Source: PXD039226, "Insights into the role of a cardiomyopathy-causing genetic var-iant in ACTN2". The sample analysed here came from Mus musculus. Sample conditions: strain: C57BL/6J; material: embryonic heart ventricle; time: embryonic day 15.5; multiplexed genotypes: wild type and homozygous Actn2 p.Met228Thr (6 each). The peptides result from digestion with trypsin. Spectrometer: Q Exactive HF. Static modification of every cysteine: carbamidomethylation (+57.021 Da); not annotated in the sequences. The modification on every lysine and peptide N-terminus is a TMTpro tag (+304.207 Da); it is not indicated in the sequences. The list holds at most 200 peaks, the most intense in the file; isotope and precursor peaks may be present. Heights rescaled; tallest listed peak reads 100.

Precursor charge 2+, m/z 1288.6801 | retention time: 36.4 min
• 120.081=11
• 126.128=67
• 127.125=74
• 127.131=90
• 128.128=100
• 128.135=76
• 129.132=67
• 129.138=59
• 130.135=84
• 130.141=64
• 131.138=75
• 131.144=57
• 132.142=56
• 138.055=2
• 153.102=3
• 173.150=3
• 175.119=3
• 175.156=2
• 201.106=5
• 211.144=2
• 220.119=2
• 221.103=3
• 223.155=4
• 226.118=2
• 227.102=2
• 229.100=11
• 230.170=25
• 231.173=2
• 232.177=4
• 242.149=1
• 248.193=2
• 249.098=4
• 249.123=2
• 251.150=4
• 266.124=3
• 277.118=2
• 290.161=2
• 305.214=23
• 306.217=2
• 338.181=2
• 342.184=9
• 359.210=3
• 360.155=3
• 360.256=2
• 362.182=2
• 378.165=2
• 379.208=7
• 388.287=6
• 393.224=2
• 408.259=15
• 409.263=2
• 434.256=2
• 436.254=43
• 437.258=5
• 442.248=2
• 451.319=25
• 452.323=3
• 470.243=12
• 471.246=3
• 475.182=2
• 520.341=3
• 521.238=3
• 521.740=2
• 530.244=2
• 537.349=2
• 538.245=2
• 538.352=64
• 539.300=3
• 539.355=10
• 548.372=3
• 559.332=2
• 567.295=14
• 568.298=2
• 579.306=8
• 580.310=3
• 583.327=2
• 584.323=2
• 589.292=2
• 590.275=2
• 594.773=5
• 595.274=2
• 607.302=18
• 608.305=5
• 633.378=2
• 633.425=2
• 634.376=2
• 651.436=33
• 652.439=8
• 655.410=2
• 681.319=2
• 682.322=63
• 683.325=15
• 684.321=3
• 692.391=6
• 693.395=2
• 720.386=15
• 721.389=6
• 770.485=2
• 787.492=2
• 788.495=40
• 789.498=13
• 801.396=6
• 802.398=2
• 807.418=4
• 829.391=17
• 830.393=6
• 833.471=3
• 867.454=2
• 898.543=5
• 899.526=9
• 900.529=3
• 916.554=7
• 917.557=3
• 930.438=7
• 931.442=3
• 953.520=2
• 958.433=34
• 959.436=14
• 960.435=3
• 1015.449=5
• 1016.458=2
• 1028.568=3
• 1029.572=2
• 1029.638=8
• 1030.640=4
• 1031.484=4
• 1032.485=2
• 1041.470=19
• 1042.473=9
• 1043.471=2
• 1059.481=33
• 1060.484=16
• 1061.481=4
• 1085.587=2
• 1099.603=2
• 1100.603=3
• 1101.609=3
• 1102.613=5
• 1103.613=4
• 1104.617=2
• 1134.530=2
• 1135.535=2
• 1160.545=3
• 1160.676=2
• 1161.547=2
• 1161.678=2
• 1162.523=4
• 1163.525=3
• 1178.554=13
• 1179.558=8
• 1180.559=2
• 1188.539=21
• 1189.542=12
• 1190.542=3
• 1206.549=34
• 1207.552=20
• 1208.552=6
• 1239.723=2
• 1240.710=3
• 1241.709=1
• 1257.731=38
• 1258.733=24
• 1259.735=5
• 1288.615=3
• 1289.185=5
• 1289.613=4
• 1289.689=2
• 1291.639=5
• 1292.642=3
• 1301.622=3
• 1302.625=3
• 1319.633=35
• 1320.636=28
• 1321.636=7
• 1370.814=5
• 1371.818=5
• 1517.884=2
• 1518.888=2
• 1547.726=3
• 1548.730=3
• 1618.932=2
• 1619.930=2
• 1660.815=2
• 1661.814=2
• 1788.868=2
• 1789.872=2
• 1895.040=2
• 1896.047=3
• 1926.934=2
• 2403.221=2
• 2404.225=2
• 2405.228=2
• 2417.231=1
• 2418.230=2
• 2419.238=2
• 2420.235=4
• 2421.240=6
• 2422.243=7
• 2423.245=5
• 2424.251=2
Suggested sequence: MMDFETFLPMLQHISK (almost certain, 99%)
PTMs: only the fixed ones
Molecular formula: C105[13C]14H188N22[15N]4O30S3
Theoretical neutral mass: 2575.3498 Da
Precursor error: -1.6 ppm
Share of listed intensity explained: 88%
Cleavages seen: 15 of 15
Protein match: Myosin light chain 3 (Myl3, P09542)
Residues whose order the peaks leave open: none
Assigned peaks: y1 451.32, y2 538.35, y3 651.44, y4 788.50, y5 916.55, y6 1029.64, y7 1160.68, y8 1257.73, y9 1370.81, y10 1517.88, y11 1618.93, y13 1895.04, b1 436.25, b2 567.30, b3 682.32, b4 829.39, b5 958.43, b6 1059.48, b7 1206.55, b8 1319.63, b10 1547.73, b11 1660.82, b12 1788.87, y2-H2O 520.34, y3-H2O 633.43, y4-H2O 770.49, y5-H2O 898.54, y5-NH3 899.53, y8-H2O 1239.72, y8-NH3 1240.71, b6-H2O 1041.47, b7-H2O 1188.54, b8-H2O 1301.62, a1 408.26, a2 539.30, a4 801.40, a5 930.44, a6 1031.48, a7 1178.55, a8 1291.64, int(PM-CO) 201.11, int(LP) 211.14, int(HI-CO) 223.16, int(PM) 229.10, int(LQ) 242.15, int(TF) 249.12, int(HI) 251.15, int(QH) 266.12, int(FE) 277.12, int(HIS) 338.18, int(LPM) 342.18, int(FET-H2O) 360.16, int(FET) 378.17, int(LQH) 379.21, int(PMLQ) 470.24, int(PMLQH) 607.30, int(PMLQHI) 720.39, imm(F) 120.08, tag ion 305.21, reporter 126.13, reporter 127.13, reporter 127.13, reporter 128.13, reporter 128.14, reporter 129.13, reporter 129.14, reporter 130.14, reporter 130.14, reporter 131.14, reporter 131.14, reporter 132.14, tag ion isotope 306.22, a1 isotope 409.26, b1 isotope 437.26, y1 isotope 452.32, int(PMLQ) isotope 471.25, y2 isotope 539.36, b2 isotope 568.30, int(PMLQH) isotope 608.31, y3 isotope 652.44, b3 isotope 683.33, int(PMLQHI) isotope 721.39, y4 isotope 789.50, a4 isotope 802.40, b4 isotope 830.39, y5-NH3 isotope 900.53, y5 isotope 917.56, a5 isotope 931.44, b5 isotope 959.44, b5 2nd isotope 960.44, y6 isotope 1030.64, a6 isotope 1032.49, b6-H2O isotope 1042.47, b6-H2O 2nd isotope 1043.47, b6 isotope 1060.48, b6 2nd isotope 1061.48, y7 isotope 1161.68, a7 isotope 1179.56, a7 2nd isotope 1180.56, b7-H2O isotope 1189.54, b7-H2O 2nd isotope 1190.54, b7 isotope 1207.55, b7 2nd isotope 1208.55, y8-NH3 isotope 1241.71, y8 isotope 1258.73, y8 2nd isotope 1259.74, a8 isotope 1292.64, b8-H2O isotope 1302.63, b8 isotope 1320.64, b8 2nd isotope 1321.64, y9 isotope 1371.82, y10 isotope 1518.89, b10 isotope 1548.73, y11 isotope 1619.93, b11 isotope 1661.81, b12 isotope 1789.87, y13 isotope 1896.05